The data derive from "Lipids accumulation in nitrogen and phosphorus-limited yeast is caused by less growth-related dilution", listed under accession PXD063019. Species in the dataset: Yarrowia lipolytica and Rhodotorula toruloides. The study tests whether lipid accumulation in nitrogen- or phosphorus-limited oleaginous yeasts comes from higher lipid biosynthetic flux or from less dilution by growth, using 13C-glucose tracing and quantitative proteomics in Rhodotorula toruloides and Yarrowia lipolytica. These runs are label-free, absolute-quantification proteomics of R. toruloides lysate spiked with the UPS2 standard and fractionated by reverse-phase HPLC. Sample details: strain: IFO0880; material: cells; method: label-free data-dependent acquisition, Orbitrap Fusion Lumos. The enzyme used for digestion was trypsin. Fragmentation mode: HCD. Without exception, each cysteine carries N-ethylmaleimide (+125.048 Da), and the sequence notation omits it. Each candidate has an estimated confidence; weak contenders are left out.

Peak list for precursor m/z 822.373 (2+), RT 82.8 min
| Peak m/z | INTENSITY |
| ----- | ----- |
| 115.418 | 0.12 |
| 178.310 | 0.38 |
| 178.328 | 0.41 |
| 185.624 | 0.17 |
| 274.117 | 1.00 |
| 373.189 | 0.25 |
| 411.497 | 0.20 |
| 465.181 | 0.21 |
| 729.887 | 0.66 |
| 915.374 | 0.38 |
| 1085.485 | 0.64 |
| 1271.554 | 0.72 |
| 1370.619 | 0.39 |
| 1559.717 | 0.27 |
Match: SWVWGLMEESYEK
Certainty: 0.90
Elemental formula: C76H106N16O23S
Bond coverage: 4 of 12
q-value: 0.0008
Observed mass: 1642.731 Da
Order not shown by the fragments: S1-W2, G5-L6, M7-K13
Ions assigned: 915.37: y7 | 1085.49: y9 | 1271.55: y10 | 1370.62: y11 | 274.12: b2 | 373.19: b3